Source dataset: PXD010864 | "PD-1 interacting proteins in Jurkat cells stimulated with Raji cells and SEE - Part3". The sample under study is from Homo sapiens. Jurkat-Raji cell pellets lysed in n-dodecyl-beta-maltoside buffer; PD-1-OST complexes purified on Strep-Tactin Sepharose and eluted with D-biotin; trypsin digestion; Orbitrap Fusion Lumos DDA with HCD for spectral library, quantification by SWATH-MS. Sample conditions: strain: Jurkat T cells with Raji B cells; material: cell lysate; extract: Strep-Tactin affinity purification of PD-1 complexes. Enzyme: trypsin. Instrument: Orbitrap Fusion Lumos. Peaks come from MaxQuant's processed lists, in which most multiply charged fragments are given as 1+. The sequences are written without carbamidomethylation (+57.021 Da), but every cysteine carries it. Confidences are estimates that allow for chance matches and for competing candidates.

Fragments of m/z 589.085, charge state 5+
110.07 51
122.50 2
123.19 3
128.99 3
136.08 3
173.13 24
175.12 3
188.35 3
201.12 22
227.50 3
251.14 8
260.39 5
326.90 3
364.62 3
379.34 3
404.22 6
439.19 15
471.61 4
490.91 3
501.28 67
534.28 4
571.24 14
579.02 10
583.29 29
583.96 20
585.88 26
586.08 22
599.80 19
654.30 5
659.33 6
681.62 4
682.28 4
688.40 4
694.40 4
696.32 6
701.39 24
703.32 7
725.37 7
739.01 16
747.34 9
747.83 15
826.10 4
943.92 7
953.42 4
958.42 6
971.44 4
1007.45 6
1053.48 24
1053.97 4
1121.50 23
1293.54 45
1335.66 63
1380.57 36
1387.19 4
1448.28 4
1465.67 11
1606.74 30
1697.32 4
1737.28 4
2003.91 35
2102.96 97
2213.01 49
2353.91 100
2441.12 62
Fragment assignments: 110.07 (immonium H); 173.13 (a2); 175.12 (y1); 201.12 (b2); 251.14 (y4^2); 404.22 (y3); 501.28 (y4); 534.28 (y9^2); 599.80 (y10^2); 659.33 (y11-H2O^2); 701.39 (y6); 958.42 (y16-NH3^2); 1293.54 (b12); 1335.66 (y11); 1380.57 (b13); 1606.74 (b15); 2003.91 (y17); 2102.96 (y18); 2441.12 (b22)
Peptide candidates:
* SLVQANPEVAMDSIIHMTQHISPTQR, carrying a calcium ion in place of two protons (+37.947 Da) at an undetermined site	40%